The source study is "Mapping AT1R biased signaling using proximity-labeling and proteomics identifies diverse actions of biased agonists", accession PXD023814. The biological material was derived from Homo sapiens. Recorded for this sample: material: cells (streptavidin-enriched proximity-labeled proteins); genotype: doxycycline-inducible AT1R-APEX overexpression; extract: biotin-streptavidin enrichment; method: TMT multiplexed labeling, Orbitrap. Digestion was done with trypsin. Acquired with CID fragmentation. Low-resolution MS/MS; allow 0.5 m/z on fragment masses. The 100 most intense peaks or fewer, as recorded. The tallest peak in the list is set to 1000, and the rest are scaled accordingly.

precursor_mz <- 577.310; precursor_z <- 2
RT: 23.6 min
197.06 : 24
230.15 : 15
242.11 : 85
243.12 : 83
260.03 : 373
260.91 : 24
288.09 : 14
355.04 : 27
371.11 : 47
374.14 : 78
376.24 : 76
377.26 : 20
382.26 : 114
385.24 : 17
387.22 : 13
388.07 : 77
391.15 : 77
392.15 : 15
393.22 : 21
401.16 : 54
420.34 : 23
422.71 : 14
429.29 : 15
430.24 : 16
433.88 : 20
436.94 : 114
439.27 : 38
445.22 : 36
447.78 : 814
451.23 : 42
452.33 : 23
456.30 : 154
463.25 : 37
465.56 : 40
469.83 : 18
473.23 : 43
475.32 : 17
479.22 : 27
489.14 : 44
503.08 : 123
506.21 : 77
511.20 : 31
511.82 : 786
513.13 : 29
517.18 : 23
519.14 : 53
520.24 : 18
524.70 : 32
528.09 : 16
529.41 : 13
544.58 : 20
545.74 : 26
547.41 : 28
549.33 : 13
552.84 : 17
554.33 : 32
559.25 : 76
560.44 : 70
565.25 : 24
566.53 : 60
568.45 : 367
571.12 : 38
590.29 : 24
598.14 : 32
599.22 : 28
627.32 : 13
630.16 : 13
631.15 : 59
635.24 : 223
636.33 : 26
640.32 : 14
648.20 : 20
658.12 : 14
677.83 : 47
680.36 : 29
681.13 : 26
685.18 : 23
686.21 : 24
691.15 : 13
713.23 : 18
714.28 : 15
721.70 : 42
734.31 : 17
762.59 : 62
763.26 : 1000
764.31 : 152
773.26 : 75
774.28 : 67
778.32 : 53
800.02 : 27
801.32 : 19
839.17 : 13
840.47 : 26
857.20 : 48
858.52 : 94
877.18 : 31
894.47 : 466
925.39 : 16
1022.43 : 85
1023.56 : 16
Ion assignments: y(2) +QI (260.03); y(3) +M (391.15); y(4) +Q (519.14); y(5) +E (648.20); b(1) +(tmt)-Y (393.22); b(2) +L (506.21); b(3) +E (635.24); b(4) +Q (763.26); b(5) +M (894.47); b(6) +Q (1022.43); y(2)-18 (242.11); y(3)-17 (374.14); y(5)-17 (631.15); parent-18^2 (568.45); y(3) iso1 (392.15); y(4) iso1 (520.24); b(3) iso1 (636.33); b(4) iso1 (764.31); b(6) iso1 (1023.56)
Proposed peptide: (tmt)-YLEQMQI (confidence 99%)
Mods: a TMT 6/10/11-plex tag on the N-terminus
Theoretical neutral mass: 1152.6052 Da
Cleavages seen: 6 of 6
Protein's organism: Homo sapiens
Precursor neutral mass: 1152.605 Da